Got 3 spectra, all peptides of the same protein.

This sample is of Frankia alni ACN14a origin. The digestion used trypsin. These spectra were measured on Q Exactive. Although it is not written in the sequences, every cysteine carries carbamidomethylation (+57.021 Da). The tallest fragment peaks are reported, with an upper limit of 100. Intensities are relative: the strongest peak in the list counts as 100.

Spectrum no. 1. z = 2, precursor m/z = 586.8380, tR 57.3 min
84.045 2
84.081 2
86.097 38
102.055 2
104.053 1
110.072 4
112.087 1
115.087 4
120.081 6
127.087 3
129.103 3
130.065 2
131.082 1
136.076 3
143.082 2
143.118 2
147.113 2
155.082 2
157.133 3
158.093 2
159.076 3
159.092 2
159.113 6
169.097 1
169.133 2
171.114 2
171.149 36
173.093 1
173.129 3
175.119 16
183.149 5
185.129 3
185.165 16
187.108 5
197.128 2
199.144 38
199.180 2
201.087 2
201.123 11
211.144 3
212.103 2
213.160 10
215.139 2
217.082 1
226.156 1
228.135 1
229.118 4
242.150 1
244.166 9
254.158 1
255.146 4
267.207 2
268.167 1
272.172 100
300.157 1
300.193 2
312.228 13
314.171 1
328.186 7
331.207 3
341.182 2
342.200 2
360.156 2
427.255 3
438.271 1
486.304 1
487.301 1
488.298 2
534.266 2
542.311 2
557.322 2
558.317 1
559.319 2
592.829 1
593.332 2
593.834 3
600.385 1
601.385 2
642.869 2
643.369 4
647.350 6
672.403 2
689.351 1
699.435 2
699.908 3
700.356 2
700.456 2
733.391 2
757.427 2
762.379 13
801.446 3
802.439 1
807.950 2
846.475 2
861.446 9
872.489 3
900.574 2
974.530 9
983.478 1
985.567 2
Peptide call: VVLVDIFDPR
Confidence in the match: near certain
Peak assignments: 175.119 (y1) | 272.172 (y2) | 534.266 (y4) | 647.350 (y5) | 762.379 (y6) | 861.446 (y7) | 974.530 (y8) | 199.144 (b2) | 312.228 (b3) | 158.093 (y1-NH3) | 255.146 (y2-NH3) | 171.149 (a2) | 185.165 (internal-VL-CO) | 201.123 (internal-DI-CO) | 213.160 (internal-VL) | 229.118 (internal-DI) | 328.186 (internal-LVD) | 360.156 (internal-FDP) | 427.255 (internal-VLVD) | 86.097 (imm. L/I) | 112.087 (imm. R-NH3) | 120.081 (imm. F)
Apparently also in the isolation window: SVLAEILDGVR [z=2] - 187.108 (b2) | 300.193 (b3) | 331.207 (y3) | 559.319 (y5) | 672.403 (y6) | 801.446 (y7) | 872.489 (y8) | 985.567 (y9)

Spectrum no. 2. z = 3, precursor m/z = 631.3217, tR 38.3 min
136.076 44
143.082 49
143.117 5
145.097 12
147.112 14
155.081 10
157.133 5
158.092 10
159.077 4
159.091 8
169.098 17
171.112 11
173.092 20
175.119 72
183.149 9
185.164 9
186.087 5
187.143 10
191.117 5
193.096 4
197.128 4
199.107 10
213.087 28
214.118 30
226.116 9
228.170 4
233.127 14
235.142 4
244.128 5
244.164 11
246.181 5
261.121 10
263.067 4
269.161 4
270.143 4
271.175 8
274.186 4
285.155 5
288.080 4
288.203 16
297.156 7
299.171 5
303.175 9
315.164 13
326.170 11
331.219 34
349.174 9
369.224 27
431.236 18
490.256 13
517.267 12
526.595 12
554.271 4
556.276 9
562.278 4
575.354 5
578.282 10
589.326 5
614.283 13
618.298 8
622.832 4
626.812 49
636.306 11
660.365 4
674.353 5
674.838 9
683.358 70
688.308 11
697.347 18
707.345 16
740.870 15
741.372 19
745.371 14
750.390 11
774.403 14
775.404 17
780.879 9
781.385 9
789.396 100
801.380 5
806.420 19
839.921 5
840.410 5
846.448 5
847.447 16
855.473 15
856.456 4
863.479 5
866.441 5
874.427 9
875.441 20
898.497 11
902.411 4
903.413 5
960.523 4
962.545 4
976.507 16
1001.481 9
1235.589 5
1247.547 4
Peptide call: AAATPDLPMLVDNHDRR
Confidence in the match: near certain
Peak assignments: 175.119 (y1) | 331.219 (y2) | 697.347 (y5) | 349.174 (y5++) | 578.282 (y9++) | 626.812 (y10++) | 683.358 (y11++) | 740.870 (y12++) | 789.396 (y13++) | 839.921 (y14++) | 875.441 (y15++) | 143.082 (b2) | 214.118 (b3) | 315.164 (b4) | 158.092 (y1-NH3) | 1235.589 (y10-NH3) | 618.298 (y10-NH3++) | 674.353 (y11-H2O++) | 674.838 (y11-NH3++) | 780.879 (y13-NH3++) | 866.441 (y15-H2O++) | 297.156 (b4-H2O) | 145.097 (internal-AT-CO) | 155.081 (internal-AT-H2O) | 171.112 (internal-TP-CO) | 173.092 (internal-AT) | 199.107 (internal-TP) | 213.087 (internal-PD) | 244.128 (internal-AAT) | 270.143 (internal-ATP) | 326.170 (internal-PDL) | 556.276 (internal-PMLVD) | 741.372 (y12++ M+1) | 781.385 (y13-NH3++ M+1)

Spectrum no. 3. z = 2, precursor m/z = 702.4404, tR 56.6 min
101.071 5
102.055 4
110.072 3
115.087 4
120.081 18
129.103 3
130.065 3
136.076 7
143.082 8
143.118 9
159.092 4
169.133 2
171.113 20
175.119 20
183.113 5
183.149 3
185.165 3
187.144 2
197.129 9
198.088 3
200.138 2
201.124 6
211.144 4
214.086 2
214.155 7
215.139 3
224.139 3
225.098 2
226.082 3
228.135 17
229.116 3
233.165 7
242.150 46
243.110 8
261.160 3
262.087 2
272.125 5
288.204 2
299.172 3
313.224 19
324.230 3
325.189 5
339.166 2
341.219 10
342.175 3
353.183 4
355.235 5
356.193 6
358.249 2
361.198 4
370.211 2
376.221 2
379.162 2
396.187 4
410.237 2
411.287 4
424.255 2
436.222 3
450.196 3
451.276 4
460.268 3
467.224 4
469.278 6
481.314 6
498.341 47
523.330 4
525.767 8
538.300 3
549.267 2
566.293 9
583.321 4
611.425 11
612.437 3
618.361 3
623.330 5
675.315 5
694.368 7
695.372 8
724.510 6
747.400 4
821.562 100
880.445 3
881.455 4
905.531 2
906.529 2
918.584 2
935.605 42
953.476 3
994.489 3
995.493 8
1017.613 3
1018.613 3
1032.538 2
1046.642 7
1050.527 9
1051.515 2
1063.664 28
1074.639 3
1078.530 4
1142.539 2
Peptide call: LGAVQNPIIPLLR
Confidence in the match: near certain
Peak assignments: 175.119 (y1) | 288.204 (y2) | 498.341 (y4) | 611.425 (y5) | 724.510 (y6) | 821.562 (y7) | 411.287 (y7++) | 935.605 (y8) | 1063.664 (y9) | 171.113 (b2) | 242.150 (b3) | 341.219 (b4) | 469.278 (b5) | 583.321 (b6) | 481.314 (y4-NH3) | 918.584 (y8-NH3) | 1046.642 (y9-NH3) | 224.139 (b3-H2O) | 566.293 (b6-NH3) | 143.118 (a2) | 214.155 (a3) | 313.224 (a4) | 183.149 (internal-PI-CO) | 200.138 (internal-VQ-CO) | 211.144 (internal-PI) | 228.135 (internal-VQ) | 243.110 (internal-QN) | 299.172 (internal-AVQ) | 324.230 (internal-PII) | 325.189 (internal-NPI) | 342.175 (internal-VQN) | 356.193 (internal-GAVQ) | 101.071 (imm. Q)

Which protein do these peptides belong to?
Cyclohexanecarboxylate-CoA ligase (FRAAL3393, Q0RKC1).

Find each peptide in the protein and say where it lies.
AAATPDLPMLVDNHDRR (19-35), LGAVQNPIIPLLR (83-95), VVLVDIFDPR (258-267).

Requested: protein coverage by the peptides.
Coverage: 40 of 550 residues, 7%.